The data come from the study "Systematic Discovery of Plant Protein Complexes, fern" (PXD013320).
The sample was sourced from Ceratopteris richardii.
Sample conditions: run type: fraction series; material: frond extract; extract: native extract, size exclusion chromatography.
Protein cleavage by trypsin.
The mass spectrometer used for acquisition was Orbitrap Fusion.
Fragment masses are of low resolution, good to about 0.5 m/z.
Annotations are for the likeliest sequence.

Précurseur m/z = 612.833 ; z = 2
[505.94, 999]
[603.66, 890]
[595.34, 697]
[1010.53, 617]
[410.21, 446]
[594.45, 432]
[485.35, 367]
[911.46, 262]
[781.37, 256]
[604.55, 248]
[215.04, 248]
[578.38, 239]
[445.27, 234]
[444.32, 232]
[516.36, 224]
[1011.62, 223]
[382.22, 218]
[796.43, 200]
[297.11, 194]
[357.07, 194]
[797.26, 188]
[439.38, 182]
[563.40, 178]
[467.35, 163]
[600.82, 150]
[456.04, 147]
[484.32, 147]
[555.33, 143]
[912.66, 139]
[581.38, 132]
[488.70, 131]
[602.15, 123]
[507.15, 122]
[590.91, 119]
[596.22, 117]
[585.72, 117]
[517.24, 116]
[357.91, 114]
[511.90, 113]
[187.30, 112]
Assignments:
444.32 → y4
581.38 → y5 +H
796.43 → y7 +SQ
911.46 → y8 +D
1010.53 → y9 +V
505.94 → y9²⁺
215.04 → b2 +TI
516.36 → b5 +VDS
781.37 → b7 +QH
187.30 → a2
603.66 → parent-H2O²⁺
1011.62 → y9 M+1
Putative peptide: TIVDSQHPLSK, almost certain, 99%
Chemical formula: C53H89N15O18; Share of listed intensity explained: 43%; Cleavages seen: 6 of 10; Protein match: Enoyl reductase (ER) domain-containing protein (KP509_30G033700, A0A8T2R2X4); Residues: 298-308; Taxon: Ceratopteris richardii; Observed mass: 1223.651 Da; Order not fixed by the main ion series: T1-I2, P8-K11